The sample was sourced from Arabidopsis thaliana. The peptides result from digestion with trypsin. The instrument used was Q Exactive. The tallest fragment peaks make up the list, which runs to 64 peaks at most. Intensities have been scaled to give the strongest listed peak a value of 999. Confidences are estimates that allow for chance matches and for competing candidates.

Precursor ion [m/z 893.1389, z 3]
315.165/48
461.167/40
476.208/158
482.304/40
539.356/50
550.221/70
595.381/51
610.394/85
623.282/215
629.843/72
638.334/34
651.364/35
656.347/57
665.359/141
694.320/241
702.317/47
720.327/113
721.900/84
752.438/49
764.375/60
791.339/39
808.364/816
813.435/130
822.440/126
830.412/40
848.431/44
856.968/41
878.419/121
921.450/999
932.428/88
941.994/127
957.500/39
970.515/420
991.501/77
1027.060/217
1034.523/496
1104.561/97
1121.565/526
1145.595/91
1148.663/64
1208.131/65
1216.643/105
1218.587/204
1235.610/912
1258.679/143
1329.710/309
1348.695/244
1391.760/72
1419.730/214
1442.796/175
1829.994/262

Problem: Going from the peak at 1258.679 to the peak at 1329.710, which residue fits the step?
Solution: The difference is 71.031, which corresponds to alanine (A), residue mass 71.037.

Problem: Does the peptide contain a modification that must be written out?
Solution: Yes, the peptide carries oxidation on M2.

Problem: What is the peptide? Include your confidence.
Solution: {"VM[+15.9949]TSDGLKPSLLALNSLINAFGEDR": "99%"}

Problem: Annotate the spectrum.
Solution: {"y4+": 476.208, "b5+": 550.221, "int. PSLLAL": 595.381, "y5+": 623.282, "b12++": 629.843, "b13++": 665.359, "y6+": 694.320, "b7-H2O+": 702.317, "b7+": 720.327, "b14++": 721.900, "y7-NH3+": 791.339, "y7+": 808.364, "b16-H2O++": 813.435, "b16++": 822.440, "b8-H2O+": 830.412, "b8+": 848.431, "y8+": 921.450, "y9+": 1034.523, "y10+": 1121.565, "b11+": 1145.595, "y11-NH3+": 1218.587, "y11+": 1235.610, "b12+": 1258.679, "b13+": 1329.710, "y12+": 1348.695, "y13+": 1419.730, "b14+": 1442.796, "y17+": 1829.994}

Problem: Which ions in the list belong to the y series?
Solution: y4, y5, y6, y7, y8, y9, y10, y11, y12, y13 and y17.

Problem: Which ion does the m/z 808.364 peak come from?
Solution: At m/z 808.364: y7+, corresponding to the last 7 residues (NAFGEDR), charge 1+.